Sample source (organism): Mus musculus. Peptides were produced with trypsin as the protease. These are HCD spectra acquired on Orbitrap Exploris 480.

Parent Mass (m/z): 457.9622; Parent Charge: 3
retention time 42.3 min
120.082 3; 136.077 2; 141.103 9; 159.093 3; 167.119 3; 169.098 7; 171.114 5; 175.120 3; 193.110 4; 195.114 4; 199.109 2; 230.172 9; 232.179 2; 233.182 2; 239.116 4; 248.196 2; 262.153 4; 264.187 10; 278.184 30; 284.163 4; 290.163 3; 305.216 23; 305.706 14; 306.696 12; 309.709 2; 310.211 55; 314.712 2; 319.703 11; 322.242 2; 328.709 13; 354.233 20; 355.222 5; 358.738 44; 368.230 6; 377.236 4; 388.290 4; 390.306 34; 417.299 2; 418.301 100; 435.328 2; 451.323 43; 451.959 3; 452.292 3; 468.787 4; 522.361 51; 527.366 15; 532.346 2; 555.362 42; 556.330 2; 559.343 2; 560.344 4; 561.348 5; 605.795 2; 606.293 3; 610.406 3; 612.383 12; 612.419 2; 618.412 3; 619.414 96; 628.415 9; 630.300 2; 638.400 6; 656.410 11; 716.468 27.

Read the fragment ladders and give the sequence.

Precursor record: m/z 457.9622 | charge 3+ | neutral mass 1370.865 Da.

The y ladder begins at 19.018 (water plus a proton) and is read from the C-terminus:
y1 451.323: +432.305 = K(+304.21)
y2 522.361: +71.038 = A
y3 619.414: +97.053 = P
y4 716.468: +97.054 = P
From the end of the y ladder to the whole peptide (MH+): 655.40 = a gap of unknown composition

In the b series, reading runs from the N-terminus and begins at a proton (1.007):
b1 418.301: +417.294 = L/I with the terminal +304.21
b2 555.362: +137.061 = H
b3 656.410: +101.048 = T

The peptide [+304.2071]-IHTPPAK[+304.2071] is the match, with a theoretical mass of 1370.853 Da. Caveat: nothing in these steps tells L from I.

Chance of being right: 0.99
Identified fragments:
- y1, 451.323
- y2, 522.361
- y3, 619.414
- y3++, 310.211
- y4, 716.468
- y4++, 358.738
- b1, 418.301
- b2, 555.362
- b2++, 278.184
- b3, 656.410
- b3++, 328.709
- b4++, 377.236
- y6-H2O++, 468.787
- b3-H2O, 638.400
- b3-H2O++, 319.703
- b4-H2O++, 368.230
- a1, 390.306
- a2, 527.366
- a3, 628.415
- precursor-H2O+++, 451.959
- int PA-CO, 141.103
- int PP-CO, 167.119
- int PA, 169.098
- int TP-CO, 171.114
- int PP, 195.114
- int TP, 199.109
- int HT, 239.116
- whole tag, 305.216
- precursor-H2O+++ iso1, 452.292